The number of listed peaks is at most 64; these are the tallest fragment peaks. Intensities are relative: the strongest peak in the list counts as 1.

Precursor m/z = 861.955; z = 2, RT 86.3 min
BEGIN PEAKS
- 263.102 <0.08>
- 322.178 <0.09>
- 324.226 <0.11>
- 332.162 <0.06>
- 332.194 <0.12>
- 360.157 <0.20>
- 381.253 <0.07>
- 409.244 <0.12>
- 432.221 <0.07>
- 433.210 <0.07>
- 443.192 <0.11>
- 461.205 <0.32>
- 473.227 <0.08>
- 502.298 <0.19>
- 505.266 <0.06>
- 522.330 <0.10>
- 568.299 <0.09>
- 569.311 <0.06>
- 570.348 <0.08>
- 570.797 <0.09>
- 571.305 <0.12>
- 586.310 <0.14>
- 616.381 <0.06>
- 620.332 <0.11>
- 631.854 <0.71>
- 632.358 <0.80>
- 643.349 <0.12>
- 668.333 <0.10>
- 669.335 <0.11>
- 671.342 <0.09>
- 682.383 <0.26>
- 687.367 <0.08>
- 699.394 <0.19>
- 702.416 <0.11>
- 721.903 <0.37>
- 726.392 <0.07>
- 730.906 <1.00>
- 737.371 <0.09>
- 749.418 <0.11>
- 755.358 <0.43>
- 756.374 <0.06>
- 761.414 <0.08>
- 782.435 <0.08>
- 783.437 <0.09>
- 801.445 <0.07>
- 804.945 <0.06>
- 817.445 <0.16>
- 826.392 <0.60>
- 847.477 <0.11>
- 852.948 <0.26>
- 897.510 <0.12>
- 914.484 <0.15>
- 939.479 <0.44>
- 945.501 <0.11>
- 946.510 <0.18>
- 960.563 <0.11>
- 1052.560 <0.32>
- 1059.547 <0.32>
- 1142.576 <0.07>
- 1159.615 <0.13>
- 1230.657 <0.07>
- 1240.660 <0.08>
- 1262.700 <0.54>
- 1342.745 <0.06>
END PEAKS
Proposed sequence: DFPTPILLASYEASAK
Reliability: confident, 99%
Molecular formula: C80H123N17O25
Monoisotopic mass: 1721.8876 Da
Bond coverage: 9 of 15
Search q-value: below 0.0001
Neutral mass: 1721.895 Da
Order taken from the database: D1-F2, P5-I6, E12-K16
Fragment ions: [(730.906, "y14++"), (632.358, "y12++ 13C"), (631.854, "y12++"), (826.392, "y8"), (1262.700, "y12"), (939.479, "y9"), (755.358, "y7"), (721.903, "y14-H2O++"), (1052.560, "y10"), (461.205, "b4"), (682.383, "y13++"), (852.948, "precursor-H2O++"), (360.157, "b3"), (409.244, "int(PTPI)"), (897.510, "b8"), (643.349, "a6"), (324.226, "int(PIL)"), (443.192, "b4-H2O"), (522.330, "int(PTPIL)"), (668.333, "y6"), (671.342, "b6"), (263.102, "b2"), (433.210, "a4"), (505.266, "y5"), (332.162, "a3")]

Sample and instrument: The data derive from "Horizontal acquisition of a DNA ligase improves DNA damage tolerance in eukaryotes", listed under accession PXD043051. Derived from Adineta vaga. Sample details: material: whole animal soluble protein extract. Cleaved with trypsin. Mass spectrometer: timsTOF Pro.